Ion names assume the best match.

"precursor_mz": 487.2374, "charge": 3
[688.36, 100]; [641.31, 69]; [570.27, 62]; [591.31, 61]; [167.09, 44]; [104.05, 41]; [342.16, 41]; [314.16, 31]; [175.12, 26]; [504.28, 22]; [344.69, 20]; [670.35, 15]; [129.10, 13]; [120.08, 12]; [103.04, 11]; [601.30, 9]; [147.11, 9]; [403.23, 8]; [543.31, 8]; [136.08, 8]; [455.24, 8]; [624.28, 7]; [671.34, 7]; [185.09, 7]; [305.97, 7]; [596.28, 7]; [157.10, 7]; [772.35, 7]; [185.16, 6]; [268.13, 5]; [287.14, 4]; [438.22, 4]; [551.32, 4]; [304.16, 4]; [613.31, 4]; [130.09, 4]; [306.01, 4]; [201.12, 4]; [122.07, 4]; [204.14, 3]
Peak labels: 104.05 = immonium M | 120.08 = immonium F | 157.10 = internal PS-CO | 167.09 = a1 | 175.12 = y1 | 185.09 = internal PS | 201.12 = internal TV | 287.14 = y2-NH3 | 304.16 = y2 | 314.16 = a2 | 342.16 = b2 | 344.69 = y6++ | 403.23 = y3 | 455.24 = b3 | 504.28 = y4 | 570.27 = b4 | 591.31 = y5 | 613.31 = a5 | 641.31 = b5 | 670.35 = y6-H2O | 688.36 = y6 | 772.35 = b6
Match: H[Carbamidomethyl]FLDAMPSTVER
Reliability: uncertain
Close rivals: [Carbamidomethyl]-HFLDAMPSTVER [outside chance]
Positional isomers that this scan does not fully resolve.
Measured neutral mass: 1458.690 Da

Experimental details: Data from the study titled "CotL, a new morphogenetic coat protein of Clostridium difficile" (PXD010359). Organism: Clostridioides difficile 630. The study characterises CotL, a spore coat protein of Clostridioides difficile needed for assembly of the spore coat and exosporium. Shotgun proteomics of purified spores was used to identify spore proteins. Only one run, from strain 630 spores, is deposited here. Protease used: trypsin. Acquisition: HCD on Q Exactive HF.